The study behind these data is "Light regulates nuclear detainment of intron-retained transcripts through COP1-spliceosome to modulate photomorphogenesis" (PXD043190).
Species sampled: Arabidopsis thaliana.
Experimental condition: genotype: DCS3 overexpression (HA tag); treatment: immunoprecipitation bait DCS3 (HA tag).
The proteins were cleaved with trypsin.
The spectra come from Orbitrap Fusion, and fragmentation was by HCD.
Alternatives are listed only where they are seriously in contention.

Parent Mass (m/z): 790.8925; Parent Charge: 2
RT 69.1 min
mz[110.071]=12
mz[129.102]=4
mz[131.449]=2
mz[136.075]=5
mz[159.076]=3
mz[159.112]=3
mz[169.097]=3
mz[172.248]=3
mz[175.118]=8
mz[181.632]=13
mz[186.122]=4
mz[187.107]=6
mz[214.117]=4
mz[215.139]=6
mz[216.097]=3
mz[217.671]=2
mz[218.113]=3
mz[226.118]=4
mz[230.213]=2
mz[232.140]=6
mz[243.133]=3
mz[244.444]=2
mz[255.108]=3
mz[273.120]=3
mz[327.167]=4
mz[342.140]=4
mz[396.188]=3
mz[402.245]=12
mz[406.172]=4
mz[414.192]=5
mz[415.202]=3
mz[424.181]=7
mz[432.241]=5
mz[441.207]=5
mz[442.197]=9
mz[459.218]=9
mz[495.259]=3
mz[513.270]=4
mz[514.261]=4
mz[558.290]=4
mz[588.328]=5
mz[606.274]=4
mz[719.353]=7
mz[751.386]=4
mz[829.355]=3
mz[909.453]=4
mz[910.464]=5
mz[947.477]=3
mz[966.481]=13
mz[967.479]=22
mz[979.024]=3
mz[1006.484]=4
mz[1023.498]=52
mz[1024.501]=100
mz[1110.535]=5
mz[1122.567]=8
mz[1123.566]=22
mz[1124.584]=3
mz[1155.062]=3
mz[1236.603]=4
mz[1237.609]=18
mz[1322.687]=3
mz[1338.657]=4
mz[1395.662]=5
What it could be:
* VSGTNVGGGTYWGLGR (0.99)
Elemental formula: C69H105N21O22; Precursor mass error: -2.4 ppm; Explained intensity: 37%
Peak labels: [(136.075, "Imm-Y"), (159.112, "a2"), (169.097, "b2-18"), (175.118, "y1"), (187.107, "b2"), (214.117, "VGG internal"), (216.097, "GGT internal"), (226.118, "b3-18"), (232.140, "y2"), (255.108, "GTN-18 internal"), (273.120, "GTN internal"), (327.167, "b4-18"), (402.245, "y4"), (441.207, "b5-18"), (442.197, "b5-17"), (459.218, "b5"), (558.290, "b6"), (588.328, "y5"), (751.386, "y6"), (909.453, "y8"), (966.481, "y9"), (1023.498, "y10"), (1122.567, "y11"), (1236.603, "y12")]